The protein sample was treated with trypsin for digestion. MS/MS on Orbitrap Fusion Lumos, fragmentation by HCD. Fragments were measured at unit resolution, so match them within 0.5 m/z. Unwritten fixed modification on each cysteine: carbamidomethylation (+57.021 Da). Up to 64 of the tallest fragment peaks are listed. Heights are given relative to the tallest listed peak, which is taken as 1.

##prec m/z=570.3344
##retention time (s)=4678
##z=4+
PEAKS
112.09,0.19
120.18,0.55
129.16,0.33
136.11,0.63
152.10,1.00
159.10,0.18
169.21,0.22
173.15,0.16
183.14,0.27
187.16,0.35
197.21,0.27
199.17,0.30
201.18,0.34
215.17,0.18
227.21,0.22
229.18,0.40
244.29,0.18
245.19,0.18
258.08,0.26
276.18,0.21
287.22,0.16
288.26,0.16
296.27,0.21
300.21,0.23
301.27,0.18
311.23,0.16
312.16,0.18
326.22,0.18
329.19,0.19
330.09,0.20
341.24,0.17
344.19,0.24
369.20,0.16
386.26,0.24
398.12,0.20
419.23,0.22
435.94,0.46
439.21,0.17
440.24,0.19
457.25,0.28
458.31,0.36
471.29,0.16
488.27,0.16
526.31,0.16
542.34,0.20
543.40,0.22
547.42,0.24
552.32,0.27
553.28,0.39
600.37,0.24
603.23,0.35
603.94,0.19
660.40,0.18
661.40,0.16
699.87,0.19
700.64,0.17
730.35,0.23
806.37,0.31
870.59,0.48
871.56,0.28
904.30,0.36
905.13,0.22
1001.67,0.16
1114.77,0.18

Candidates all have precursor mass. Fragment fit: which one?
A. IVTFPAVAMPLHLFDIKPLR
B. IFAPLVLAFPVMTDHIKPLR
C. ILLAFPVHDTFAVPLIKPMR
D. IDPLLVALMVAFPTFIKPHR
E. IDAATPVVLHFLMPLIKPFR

Option E, IDAATPVVLHFLMPLIKPFR. In terms of matched b and y ions, the counts are 2 for A, 4 for B, 3 for C, 7 for D and 15 for E.

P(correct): 99%
Assignments:
y3	419.23
y4	547.42
y5	660.40
y7	870.59
y7++	435.94
y8	1001.67
y9	1114.77
y11++	699.87
y13++	806.37
y15++	904.30
y15+++	603.23
b2	229.18
b3	300.21
a2	201.18
F immonium	120.18
y7 isotope	871.56